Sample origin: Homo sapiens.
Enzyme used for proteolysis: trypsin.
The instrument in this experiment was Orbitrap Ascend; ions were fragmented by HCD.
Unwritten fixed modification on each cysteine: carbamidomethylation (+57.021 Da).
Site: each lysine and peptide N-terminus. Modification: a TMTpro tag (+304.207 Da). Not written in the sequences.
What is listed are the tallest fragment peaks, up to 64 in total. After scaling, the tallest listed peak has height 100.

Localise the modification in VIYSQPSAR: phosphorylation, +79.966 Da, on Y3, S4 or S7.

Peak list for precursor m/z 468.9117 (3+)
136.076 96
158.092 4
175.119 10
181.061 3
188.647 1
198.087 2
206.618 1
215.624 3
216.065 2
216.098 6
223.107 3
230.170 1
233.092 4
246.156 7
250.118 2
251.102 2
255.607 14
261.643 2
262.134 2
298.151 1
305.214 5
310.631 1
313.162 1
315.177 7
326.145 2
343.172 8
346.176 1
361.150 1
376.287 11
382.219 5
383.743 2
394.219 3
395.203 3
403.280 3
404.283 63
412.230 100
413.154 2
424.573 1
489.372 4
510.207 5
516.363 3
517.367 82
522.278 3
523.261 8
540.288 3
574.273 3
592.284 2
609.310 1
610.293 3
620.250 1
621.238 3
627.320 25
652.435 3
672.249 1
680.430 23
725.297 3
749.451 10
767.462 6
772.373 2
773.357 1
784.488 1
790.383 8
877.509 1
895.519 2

Site assignment: S7 (VIYSQPS[Phospho]AR). Evidence: y4++ at 255.607, y4 at 510.207 and b4 at 767.462. Fits S7. Does not fit S4. It is S7, and not Y3, that fits y4++ at 255.607, b3 at 680.430 and b4 at 767.462.

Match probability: 99%
Ion assignments: 412.23 y4-H3PO4, 136.08 imm. Y, 517.37 b2, 404.28 b1, 627.32 y6-H3PO4, 680.43 b3, 255.61 y4++, 376.29 a1, 175.12 y1, 749.45 b4-H2O, 790.38 y7-H3PO4, 246.16 y2, 315.18 y3-H3PO4, 767.46 b4, 216.10 int(SQ), 305.21 intact tag, 510.21 y4, 489.37 a2, 158.09 y1-NH3, 233.09 int(YS-H2O), 725.30 y6, 652.44 a3, 540.29 y5-H3PO4, 621.24 y5-NH3, 223.11 int(YS-CO), 251.10 int(YS), 413.15 y3, 895.52 b5, 198.09 int(SQ-H2O), 310.63 y5-H2O++, 877.51 b5-H2O, 206.62 y4-H3PO4++, 620.25 y5-H2O